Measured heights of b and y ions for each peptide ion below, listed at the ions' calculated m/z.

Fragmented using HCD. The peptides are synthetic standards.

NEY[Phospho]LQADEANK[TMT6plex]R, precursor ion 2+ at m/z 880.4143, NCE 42
#1 175.119|36 = y1
#2 244.093|100 = b2
#3 487.122|63 = b3
#4 516.785|17 = y7^2
#5 717.457|33 = y4
#6 846.500|45 = y5
#7 1032.564|29 = y7
#8 1160.622|33 = y8
#9 1273.706|26 = y9

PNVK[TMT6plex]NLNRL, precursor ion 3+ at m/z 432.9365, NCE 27
#1 132.102|13 = y1
#2 212.103|81 = b2
#3 311.171|13 = b3
#4 334.718|36 = b4^2
#5 391.740|6 = b5^2
#6 402.246|62 = y3
#7 448.282|8 = b6^2
#8 493.819|81 = y6^2
#9 515.330|25 = y4
#10 543.353|68 = y7^2
#11 583.354|12 = b8^2
#12 600.375|100 = y8^2
#13 629.373|44 = y5

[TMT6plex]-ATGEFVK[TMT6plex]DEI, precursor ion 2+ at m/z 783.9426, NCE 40
#1 301.207|82 = b1
#2 402.255|32 = b2
#3 459.276|19 = b3
#4 588.319|100 = b4
#5 596.361|21 = b7^2
#6 653.874|86 = b8^2
#7 718.395|22 = b9^2
#8 733.429|50 = y4
#9 735.387|87 = b5
#10 832.498|21 = y5
#11 834.456|41 = b6
#12 979.566|18 = y6
#13 1108.609|6 = y7
#14 1165.630|11 = y8
#15 1266.678|14 = y9

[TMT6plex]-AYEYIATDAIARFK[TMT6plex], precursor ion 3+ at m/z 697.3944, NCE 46
#1 301.207|58 = b1
#2 375.745|5 = y4^2
#3 376.276|32 = y1
#4 464.271|36 = b2
#5 467.805|37 = y6^2
#6 523.344|38 = y2
#7 525.319|5 = y7^2
#8 593.313|100 = b3
#9 667.903|5 = y10^2
#10 749.435|4 = y11^2
#11 756.377|77 = b4
#12 869.461|26 = b5
#13 934.604|17 = y6
#14 940.498|7 = b6
#15 1049.630|6 = y7
#16 1150.678|6 = y8
#17 1156.572|9 = b8
#18 1221.715|11 = y9
#19 1334.799|5 = y10

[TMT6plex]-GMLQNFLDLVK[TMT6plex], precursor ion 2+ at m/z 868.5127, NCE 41
#1 287.192|55 = b1
#2 376.276|96 = y1
#3 418.232|100 = b2
#4 475.344|39 = y2
#5 531.316|61 = b3
#6 588.428|62 = y3
#7 659.375|59 = b4
#8 703.455|25 = y4
#9 773.418|66 = b5
#10 816.539|15 = y5
#11 920.486|31 = b6
#12 963.608|9 = y6
#13 1033.570|12 = b7
#14 1077.651|9 = y7
#15 1148.597|64 = b8
#16 1205.709|4 = y8
#17 1261.681|12 = b9
#18 1318.793|2 = y9
#19 1360.750|5 = b10

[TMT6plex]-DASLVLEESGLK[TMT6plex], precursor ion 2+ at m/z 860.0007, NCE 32
#1 345.197|54 = b1
#2 376.276|72 = y1
#3 416.234|34 = b2
#4 489.360|16 = y2
#5 503.266|53 = b3
#6 546.381|32 = y3
#7 616.350|83 = b4
#8 633.413|53 = y4
#9 715.419|100 = b5
#10 762.456|43 = y5
#11 828.503|45 = b6
#12 891.498|42 = y6
#13 957.545|32 = b7
#14 1004.583|61 = y7
#15 1086.588|23 = b8
#16 1103.651|30 = y8
#17 1173.620|9 = b9
#18 1216.735|11 = y9
#19 1230.641|9 = b10
#20 1303.767|14 = y10
#21 1343.726|11 = b11
#22 1374.804|14 = y11

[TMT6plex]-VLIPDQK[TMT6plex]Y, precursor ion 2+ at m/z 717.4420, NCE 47
#1 329.239|100 = b1
#2 442.323|81 = b2
#3 539.339|9 = y2
#4 555.407|14 = b3
#5 667.398|14 = y3
#6 767.486|3 = b5
#7 782.425|3 = y4
#8 879.477|16 = y5
#9 992.561|1 = y6

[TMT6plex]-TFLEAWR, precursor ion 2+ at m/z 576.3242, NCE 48
#1 175.119|100 = y1
#2 331.218|47 = b1
#3 361.198|14 = y2
#4 432.235|36 = y3
#5 478.286|81 = b2
#6 561.278|6 = y4
#7 591.370|48 = b3
#8 674.362|6 = y5
#9 720.413|51 = b4
#10 791.450|10 = b5
#11 821.430|6 = y6

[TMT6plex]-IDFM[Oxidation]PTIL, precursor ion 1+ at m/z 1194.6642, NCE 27
#1 343.254|18 = b1
#2 443.286|10 = y4
#3 458.281|51 = b2
#4 590.322|3 = y5
#5 605.350|40 = b3
#6 752.385|100 = b4
#7 849.438|4 = b5
#8 950.485|17 = b6
#9 1063.570|45 = b7